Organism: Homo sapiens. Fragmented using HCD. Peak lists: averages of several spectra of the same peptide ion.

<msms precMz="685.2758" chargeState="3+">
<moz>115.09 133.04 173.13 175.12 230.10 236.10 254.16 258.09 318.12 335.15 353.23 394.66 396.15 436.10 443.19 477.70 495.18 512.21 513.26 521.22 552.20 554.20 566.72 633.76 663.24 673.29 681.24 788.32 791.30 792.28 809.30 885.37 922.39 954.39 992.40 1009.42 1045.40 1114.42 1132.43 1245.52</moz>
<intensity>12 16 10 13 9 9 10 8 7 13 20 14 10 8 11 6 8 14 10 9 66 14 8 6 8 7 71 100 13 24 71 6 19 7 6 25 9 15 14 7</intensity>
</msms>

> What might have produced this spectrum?
RPVC[+57.0215]C[+57.0215]DPC[+57.0215]SLQEGC[+57.0215]C[+57.0215]R (99%)

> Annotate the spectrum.
133.04 [imm(C(cam))] | 175.12 [y1] | 230.10 [internal PC[+57.0215]-CO] | 254.16 [b2] | 258.09 [internal PC[+57.0215]] | 318.12 [y2-NH3] | 335.15 [y2] | 353.23 [b3] | 394.66 [b6 2+] | 396.15 [y6-H2O 2+] | 436.10 [internal C[+57.0215]C[+57.0215]D] | 443.19 [b7 2+] | 495.18 [y3] | 513.26 [b4] | 552.20 [y4] | 566.72 [b9 2+] | 633.76 [y10 2+] | 663.24 [y5-H2O] | 673.29 [b5] | 681.24 [y5] | 788.32 [b6] | 792.28 [y6-NH3] | 809.30 [y6] | 885.37 [b7] | 922.39 [y7] | 992.40 [y8-NH3] | 1009.42 [y8] | 1045.40 [b8] | 1114.42 [b9-H2O] | 1132.43 [b9] | 1245.52 [b10]

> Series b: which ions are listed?
b2, b3, b4, b5, b6, b7, b8, b9 and b10.